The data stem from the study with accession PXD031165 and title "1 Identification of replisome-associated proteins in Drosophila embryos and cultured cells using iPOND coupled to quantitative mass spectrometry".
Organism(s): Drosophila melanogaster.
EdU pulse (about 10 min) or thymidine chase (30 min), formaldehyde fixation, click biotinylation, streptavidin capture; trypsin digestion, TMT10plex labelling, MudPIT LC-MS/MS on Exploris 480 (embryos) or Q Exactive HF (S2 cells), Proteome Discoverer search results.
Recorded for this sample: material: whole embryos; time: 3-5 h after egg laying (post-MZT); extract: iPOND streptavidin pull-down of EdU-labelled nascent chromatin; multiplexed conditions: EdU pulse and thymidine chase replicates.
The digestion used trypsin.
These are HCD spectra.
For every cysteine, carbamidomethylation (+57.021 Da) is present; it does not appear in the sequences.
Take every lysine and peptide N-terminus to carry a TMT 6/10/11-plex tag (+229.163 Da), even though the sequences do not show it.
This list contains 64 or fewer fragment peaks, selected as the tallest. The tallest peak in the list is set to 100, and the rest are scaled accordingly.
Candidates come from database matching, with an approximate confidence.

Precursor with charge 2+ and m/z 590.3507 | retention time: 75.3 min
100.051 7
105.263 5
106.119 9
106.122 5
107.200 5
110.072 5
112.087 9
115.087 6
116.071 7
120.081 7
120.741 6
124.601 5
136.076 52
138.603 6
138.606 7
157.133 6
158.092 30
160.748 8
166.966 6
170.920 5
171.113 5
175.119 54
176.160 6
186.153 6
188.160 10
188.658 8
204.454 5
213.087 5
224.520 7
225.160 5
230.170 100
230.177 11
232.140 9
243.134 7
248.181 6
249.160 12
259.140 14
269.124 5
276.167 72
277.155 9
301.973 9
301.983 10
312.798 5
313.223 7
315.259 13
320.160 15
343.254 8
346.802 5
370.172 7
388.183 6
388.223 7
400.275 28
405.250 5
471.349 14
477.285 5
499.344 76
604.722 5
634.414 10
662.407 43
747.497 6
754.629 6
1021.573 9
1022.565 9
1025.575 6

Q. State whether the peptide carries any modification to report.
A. Modifications to report: none.

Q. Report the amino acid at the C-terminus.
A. Arginine, i.e. R.

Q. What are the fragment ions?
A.
* 175.119 = y1+
* 276.167 = y2+
* 343.254 = b1+
* 400.275 = b2+
* 499.344 = b3+
* 662.407 = b4+
* 158.092 = y1-NH3+
* 259.140 = y2-NH3+
* 388.183 = y3-NH3+
* 315.259 = a1+
* 471.349 = a3+
* 634.414 = a4+
* 243.134 = internal-IE
* 249.160 = internal-YI-CO
* 277.155 = internal-YI
* 320.160 = internal-GVY
* 112.087 = Imm-R-NH3
* 136.076 = Imm-Y
* 230.170 = cleaved tag

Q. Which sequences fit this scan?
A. LGVYIETR, 0.98

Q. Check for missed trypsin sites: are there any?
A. Zero missed sites.

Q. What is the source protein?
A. histone acetyltransferase (nej, M9MS40), residues 1962 to 1969.